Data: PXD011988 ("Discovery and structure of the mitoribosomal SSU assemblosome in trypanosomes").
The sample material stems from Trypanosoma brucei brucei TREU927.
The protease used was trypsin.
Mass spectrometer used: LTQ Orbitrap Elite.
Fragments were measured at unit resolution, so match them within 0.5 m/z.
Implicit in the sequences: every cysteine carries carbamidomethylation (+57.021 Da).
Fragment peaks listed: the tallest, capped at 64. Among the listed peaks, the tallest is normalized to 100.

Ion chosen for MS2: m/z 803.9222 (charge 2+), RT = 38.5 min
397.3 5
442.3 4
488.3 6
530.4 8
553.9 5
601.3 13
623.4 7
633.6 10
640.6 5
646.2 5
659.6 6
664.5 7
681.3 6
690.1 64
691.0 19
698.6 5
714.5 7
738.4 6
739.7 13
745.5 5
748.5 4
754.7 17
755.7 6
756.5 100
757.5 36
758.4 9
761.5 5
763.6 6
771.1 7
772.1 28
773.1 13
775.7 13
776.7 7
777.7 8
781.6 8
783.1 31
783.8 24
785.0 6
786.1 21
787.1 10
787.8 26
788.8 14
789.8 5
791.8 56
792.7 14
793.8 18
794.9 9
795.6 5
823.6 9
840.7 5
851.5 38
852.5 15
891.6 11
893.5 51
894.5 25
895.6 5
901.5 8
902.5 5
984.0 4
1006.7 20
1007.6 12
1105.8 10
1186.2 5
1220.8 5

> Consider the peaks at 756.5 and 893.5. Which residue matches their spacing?
Measured gap 137.0 versus residue mass 137.1: a match to histidine (H).

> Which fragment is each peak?
756.5: y6
690.1: y11++
893.5: y7
851.5: b7
757.5: y6 iso1
894.5: y7 iso1
1006.7: y8
852.5: b7 iso1
601.3: b5
1007.6: y8 iso1
633.6: y10++
1105.8: y9
530.4: y4
714.5: b6

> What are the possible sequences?
1. LDLCVLHPEQNLR: very strong, 99%

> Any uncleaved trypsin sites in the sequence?
Missed cleavages: none.

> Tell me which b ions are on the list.
b5, b6 and b7.

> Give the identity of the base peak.
Ion: y6. m/z: 756.5. Corresponds to the last 6 residues (PEQNLR), charge 1+.

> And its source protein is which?
Uncharacterized protein (Tb09.244.2670, Q38CY1), residues 114 to 126.